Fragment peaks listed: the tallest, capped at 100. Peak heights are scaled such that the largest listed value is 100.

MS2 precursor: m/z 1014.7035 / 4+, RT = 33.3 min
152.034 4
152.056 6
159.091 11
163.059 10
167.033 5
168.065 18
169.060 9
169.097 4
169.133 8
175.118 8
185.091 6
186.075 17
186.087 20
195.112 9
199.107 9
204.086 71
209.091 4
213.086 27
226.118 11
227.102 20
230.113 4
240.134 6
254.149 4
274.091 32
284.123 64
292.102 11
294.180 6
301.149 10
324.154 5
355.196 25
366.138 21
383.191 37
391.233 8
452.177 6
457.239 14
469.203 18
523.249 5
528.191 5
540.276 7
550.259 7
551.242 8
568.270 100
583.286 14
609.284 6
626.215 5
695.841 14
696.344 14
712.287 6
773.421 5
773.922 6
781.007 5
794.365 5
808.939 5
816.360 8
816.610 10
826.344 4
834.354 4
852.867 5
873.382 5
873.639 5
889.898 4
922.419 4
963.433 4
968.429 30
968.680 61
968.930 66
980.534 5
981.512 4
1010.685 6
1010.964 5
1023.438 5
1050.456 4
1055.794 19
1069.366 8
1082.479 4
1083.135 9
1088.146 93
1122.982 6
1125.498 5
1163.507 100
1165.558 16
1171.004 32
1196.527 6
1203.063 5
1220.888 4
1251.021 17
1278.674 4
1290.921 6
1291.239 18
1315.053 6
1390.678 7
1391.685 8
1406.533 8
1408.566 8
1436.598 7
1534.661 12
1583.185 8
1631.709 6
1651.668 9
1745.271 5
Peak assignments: 159.091 is immonium W; 169.060 is b2-NH3+; 175.118 is y1+; 186.087 is b2+; 254.149 is int. PVG; 284.123 is int. PDA; 294.180 is int. PPV; 324.154 is int. PEP; 383.191 is int. PDAV; 391.233 is int. PPPV; 452.177 is b5-NH3+; 469.203 is b5+; 540.276 is a6+; 550.259 is b6-H2O+; 551.242 is b6-NH3+; 568.270 is b6+; 609.284 is int. PDAVPE; 626.215 is y4+; 712.287 is y11++; 781.007 is y19+++; 794.365 is b8+; 834.354 is y20+++; 889.898 is y14++; 963.433 is y15++; 968.429 is y33++++; 968.680 is y33++++ 13C; 968.930 is y33++++ 13C2; 1023.438 is y25+++; 1055.794 is y26+++; 1069.366 is y8+; 1088.146 is y27+++; 1163.507 is y29+++; 1171.004 is y19++; 1196.527 is y30+++; 1251.021 is y20++; 1315.053 is y21++; 1406.533 is y11-NH3+; 1436.598 is y23++; 1534.661 is y25++; 1583.185 is y26++; 1631.709 is y27++
Likeliest peptide: GQPDAVPEPPPVGWQC[+57.0215]PGC[+57.0215]TFINKPTRPGC[+57.0215]EMC[+57.0215]C[+57.0215]R
Reliability: probable, 90%
Modified residues: carbamidomethylation on C16, carbamidomethylation on C19, carbamidomethylation on C30, carbamidomethylation on C33 and carbamidomethylation on C34 | Molecular formula: C171H263N51O52S6 | Precursor mass error: +0.5 ppm | Intensity explained: 58% | Bond coverage: 16 of 34 | Measured neutral mass: 4054.785 Da

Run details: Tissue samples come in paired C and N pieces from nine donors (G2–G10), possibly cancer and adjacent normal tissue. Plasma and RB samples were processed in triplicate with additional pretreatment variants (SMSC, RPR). The digest was prepared with trypsin. Fragmentation used: HCD.